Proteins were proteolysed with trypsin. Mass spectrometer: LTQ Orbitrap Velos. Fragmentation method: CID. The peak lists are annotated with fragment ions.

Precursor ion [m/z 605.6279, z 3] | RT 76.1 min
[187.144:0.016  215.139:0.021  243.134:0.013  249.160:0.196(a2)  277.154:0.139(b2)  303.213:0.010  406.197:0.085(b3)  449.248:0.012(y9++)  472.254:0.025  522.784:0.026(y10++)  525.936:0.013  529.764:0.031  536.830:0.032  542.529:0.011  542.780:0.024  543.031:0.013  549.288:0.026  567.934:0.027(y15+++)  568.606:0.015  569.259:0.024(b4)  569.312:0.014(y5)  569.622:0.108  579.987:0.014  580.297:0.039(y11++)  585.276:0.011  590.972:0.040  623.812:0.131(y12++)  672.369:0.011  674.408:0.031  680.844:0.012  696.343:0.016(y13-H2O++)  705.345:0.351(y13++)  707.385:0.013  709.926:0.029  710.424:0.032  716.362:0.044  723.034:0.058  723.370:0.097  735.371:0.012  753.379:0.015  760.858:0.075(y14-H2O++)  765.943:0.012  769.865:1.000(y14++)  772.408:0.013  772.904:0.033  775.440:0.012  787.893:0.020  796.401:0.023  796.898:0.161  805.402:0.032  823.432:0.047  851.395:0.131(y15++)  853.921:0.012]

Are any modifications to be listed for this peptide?
None to report.

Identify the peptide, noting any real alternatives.
IYEYSDFSGAIGHLSR
Probability correct: 99%